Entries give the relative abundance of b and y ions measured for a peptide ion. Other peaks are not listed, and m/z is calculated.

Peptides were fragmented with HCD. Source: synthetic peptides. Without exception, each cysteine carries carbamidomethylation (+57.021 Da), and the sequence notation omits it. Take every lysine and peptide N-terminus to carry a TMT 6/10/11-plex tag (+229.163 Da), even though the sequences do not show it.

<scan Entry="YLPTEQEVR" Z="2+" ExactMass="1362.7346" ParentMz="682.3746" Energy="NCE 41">
<mz>175.119 274.187 393.234 403.230 506.318 531.289 603.370 660.331 704.418 761.379 833.461 858.432 961.519 971.516 1090.562</mz>
<intensity>500 619 999 40 729 270 20 50 160 80 240 569 110 230 100</intensity>
<ann>"y1" "y2" "b1" "y3" "b2" "y4" "b3" "y5" "b4" "y6" "b5" "y7" "b6" "y8" "b7"</ann>
</scan>

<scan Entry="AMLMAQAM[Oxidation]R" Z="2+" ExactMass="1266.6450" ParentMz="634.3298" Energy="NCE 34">
<mz>175.119 301.207 432.248 545.332 676.372 747.409 836.412 875.468 946.505 967.452 1093.541</mz>
<intensity>749 559 599 919 999 679 20 509 250 30 20</intensity>
<ann>"y1" "b1" "b2" "b3" "b4" "b5" "y7" "b6" "b7" "y8" "b8"</ann>
</scan>

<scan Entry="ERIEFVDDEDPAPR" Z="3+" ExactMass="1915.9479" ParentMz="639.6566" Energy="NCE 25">
<mz>440.262 559.806 617.319 681.841 684.331 739.354</mz>
<intensity>708 91 109 18 18 999</intensity>
<ann>"y4" "b7^2+" "b8^2+" "b9^2+" "y6" "b10^2+"</ann>
</scan>

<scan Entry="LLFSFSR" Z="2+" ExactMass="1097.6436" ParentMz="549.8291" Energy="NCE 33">
<mz>175.119 262.151 343.254 409.219 456.338 496.251 603.407 643.320 690.439 756.404 837.507 924.539</mz>
<intensity>999 90 739 30 400 110 230 190 300 310 200 190</intensity>
<ann>"y1" "y2" "b1" "y3" "b2" "y4" "b3" "y5" "b4" "y6" "b5" "b6"</ann>
</scan>

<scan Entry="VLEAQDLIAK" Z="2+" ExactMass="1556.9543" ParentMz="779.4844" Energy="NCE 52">
<mz>329.239 376.276 442.323 447.313 560.397 571.365 642.402 673.481 770.461 885.488</mz>
<intensity>999 200 390 180 50 390 100 20 40 150</intensity>
<ann>"b1" "y1" "b2" "y2" "y3" "b3" "b4" "y4" "b5" "b6"</ann>
</scan>

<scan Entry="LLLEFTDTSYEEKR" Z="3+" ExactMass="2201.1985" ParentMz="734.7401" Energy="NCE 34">
<mz>175.119 266.692 331.213 343.254 456.338 477.266 520.782 532.377 569.422 571.306 628.820 661.419 679.344 698.465 752.878 790.462 817.399 845.533 873.941 930.483 946.581 953.525 1014.551 1040.557 1061.608 1141.605 1249.688 1256.632 1357.680 1504.748</mz>
<intensity>130 210 110 270 240 30 60 70 180 999 30 20 20 260 160 50 160 140 280 440 60 30 190 80 350 70 40 70 30 50</intensity>
<ann>"y1" "y2^2+" "y3^2+" "b1" "b2" "y5^2+" "y6^2+" "y2" "b3" "y7^2+" "y8^2+" "y3" "y9^2+" "b4" "y10^2+" "y4" "y11^2+" "b5" "y12^2+" "y13^2+" "b6" "y5" "b13^2+" "y6" "b7" "y7" "b9" "y8" "y9" "y10"</ann>
</scan>

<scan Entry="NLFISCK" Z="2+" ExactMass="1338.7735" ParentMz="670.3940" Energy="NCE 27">
<mz>344.213 376.276 457.297 536.306 604.366 623.338 717.450 736.422 804.482 883.491 964.512 996.575</mz>
<intensity>969 320 829 350 999 999 559 599 190 609 60 330</intensity>
<ann>"b1" "y1" "b2" "y2" "b3" "y3" "b4" "y4" "b5" "y5" "b6" "y6"</ann>
</scan>